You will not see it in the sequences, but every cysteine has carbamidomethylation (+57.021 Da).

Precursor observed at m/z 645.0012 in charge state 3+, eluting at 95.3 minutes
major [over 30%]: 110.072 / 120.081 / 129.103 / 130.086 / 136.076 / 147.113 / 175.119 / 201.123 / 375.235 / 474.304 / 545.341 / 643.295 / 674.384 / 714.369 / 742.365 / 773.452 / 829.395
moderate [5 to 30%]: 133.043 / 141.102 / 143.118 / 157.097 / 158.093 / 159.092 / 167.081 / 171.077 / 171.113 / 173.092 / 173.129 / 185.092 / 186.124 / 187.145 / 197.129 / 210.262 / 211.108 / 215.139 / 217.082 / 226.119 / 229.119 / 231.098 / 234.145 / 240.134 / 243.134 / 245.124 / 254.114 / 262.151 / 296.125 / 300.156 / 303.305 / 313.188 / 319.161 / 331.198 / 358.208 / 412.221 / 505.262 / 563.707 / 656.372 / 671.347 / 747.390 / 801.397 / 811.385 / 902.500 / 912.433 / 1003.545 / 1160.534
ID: WRGENVSTTEVEAVLSR 0.99
Mods: none
Molecular formula: C82H133N25O29
Monoisotopic mass: 1931.9701 Da
Bonds covered: 12 of 16
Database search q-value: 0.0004
Protein: Long-chain fatty acid transport protein 1 (Slc27a1, Q60714)
Location: 514-530
Organism: Mus musculus
Annotation: 143.118 = int(AV-CO), 158.093 = y1-NH3, 159.092 = imm(W), 171.113 = int(AV), 173.129 = int(LS-CO), 175.119 = y1, 201.123 = int(LS), 211.108 = int(EV-H2O), 229.119 = int(EV), 231.098 = int(TE), 245.124 = y2-NH3, 262.151 = y2, 300.156 = int(VEA), 358.208 = y3-NH3, 375.235 = y3, 474.304 = y4, 545.341 = y5, 643.295 = b5, 656.372 = y6-H2O, 674.384 = y6, 714.369 = a6, 742.365 = b6, 773.452 = y7, 801.397 = a7, 811.385 = b7-H2O, 829.395 = b7, 902.500 = y8, 912.433 = b8-H2O, 1003.545 = y9, 1160.534 = b10

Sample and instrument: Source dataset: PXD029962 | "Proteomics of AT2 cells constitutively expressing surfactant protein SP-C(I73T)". Species of origin: Mus musculus. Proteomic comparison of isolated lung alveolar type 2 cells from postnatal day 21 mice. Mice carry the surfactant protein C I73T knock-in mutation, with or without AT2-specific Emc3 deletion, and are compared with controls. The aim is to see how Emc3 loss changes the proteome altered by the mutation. Experimental condition: strain: C57BL/6J; material: isolated lung alveolar type 2 cells; genotype: wild type (WT/CreERT). Proteins were proteolysed with trypsin. Measured on Q Exactive HF (HCD).